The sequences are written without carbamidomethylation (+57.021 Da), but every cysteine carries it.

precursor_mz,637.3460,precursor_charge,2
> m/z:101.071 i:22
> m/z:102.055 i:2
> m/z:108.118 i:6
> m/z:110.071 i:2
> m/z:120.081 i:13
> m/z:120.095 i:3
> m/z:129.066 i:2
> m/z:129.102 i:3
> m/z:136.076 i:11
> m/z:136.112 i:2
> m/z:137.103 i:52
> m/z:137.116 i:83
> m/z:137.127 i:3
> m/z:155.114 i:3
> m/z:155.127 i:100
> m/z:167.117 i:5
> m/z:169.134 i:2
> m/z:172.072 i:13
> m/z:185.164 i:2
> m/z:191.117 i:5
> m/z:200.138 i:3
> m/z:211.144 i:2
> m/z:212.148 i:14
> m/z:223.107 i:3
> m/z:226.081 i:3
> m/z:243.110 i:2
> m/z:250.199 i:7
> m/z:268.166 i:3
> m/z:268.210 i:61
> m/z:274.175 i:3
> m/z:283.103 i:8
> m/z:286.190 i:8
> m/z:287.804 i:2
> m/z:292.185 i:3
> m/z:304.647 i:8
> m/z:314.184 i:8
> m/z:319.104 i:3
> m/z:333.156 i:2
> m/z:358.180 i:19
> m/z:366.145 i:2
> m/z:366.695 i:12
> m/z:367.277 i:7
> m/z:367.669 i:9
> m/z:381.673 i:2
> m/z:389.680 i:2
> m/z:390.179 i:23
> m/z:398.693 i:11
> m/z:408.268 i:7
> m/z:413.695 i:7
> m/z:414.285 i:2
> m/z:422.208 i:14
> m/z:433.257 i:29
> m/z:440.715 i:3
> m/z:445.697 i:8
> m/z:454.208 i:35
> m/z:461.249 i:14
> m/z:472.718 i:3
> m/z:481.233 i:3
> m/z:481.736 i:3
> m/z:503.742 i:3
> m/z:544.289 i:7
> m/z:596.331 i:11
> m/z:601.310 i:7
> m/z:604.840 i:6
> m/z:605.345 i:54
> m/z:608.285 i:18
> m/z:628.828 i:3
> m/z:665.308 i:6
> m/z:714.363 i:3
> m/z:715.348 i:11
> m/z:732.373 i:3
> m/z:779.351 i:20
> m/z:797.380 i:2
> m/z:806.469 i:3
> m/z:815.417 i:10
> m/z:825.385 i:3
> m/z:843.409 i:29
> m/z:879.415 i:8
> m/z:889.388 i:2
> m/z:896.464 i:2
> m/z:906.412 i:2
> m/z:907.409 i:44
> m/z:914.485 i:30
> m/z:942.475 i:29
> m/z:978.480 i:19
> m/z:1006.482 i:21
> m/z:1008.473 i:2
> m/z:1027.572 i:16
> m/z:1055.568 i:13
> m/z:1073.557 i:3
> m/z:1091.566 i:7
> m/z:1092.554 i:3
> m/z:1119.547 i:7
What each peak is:
155.13,y1 +K(+8)
268.21,y2 +L
367.28,y3 +V
314.18,b2 +R(+10)F
461.25,b3 +F
608.29,b4 +M(ox)
665.31,b5 +G
333.16,b5²⁺
779.35,b6 +N
390.18,b6²⁺
907.41,b7 +Q
454.21,b7²⁺
1006.48,b8 +V
503.74,b8²⁺
137.12,y1-H2O
250.20,y2-H2O
544.29,b4-CH4SO
601.31,b5-CH4SO
715.35,b6-CH4SO
843.41,b7-CH4SO
445.70,b7-NH3²⁺
942.48,b8-CH4SO
1055.57,b9-CH4SO
286.19,a2
433.26,a3
879.42,a7
978.48,a8
605.35,p-CH4SO²⁺
628.83,p-NH3²⁺
319.10,internal M(ox)GN
101.07,imm Q
120.08,imm F
Possible sequences:
1. R(+10)FFM(ox)GNQVLK(+8), 99%
Modified residues: a heavy SILAC label on R1, oxidation on M4 and a heavy SILAC label on K10
Calculated mass: 1272.6768 Da
Matched intensity: 65%
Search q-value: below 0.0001
From protein: X-ray repair cross-complementing protein 5 (XRCC5, P13010)
Residues: 354-363
Measured neutral mass: 1272.677 Da

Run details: Sample organism: Homo sapiens. Digestion was done with trypsin. Fragmentation by HCD; spectra measured on Q Exactive.